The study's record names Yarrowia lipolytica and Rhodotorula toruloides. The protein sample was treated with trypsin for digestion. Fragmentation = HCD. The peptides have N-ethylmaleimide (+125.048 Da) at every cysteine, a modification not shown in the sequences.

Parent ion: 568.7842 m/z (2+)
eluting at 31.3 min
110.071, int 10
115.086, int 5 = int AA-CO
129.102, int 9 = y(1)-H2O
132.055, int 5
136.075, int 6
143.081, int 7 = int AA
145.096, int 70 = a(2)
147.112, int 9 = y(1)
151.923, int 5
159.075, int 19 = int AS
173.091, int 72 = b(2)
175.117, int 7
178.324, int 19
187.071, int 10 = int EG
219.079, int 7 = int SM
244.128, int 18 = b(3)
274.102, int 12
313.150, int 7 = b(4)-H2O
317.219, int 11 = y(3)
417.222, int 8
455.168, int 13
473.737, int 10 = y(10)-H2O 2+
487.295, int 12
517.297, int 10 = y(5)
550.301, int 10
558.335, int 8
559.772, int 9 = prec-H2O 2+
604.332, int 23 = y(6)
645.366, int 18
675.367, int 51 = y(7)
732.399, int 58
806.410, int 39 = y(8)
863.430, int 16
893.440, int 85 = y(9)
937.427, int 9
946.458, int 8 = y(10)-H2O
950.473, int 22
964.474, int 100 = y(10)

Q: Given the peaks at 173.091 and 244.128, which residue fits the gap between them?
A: That is a gap of 71.037, so it matches alanine (A) (residue mass 71.037).

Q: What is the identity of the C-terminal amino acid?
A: Lysine (K).

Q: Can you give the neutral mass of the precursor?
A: First m/z − 1.00728, then × 2: 1135.554 Da.

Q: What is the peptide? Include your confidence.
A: TAASMASAEGIK [99%]

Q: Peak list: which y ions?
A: y1, y3, y5, y6, y7, y8, y9 and y10.

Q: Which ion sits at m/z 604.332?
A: The signal at m/z 604.332 corresponds to y(6), namely the last 6 residues (SAEGIK), charge 1+.

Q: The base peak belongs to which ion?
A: What appears at m/z 964.474 is y(10), namely the last 10 residues (ASMASAEGIK), charge 1+.

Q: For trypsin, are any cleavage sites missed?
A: None were missed.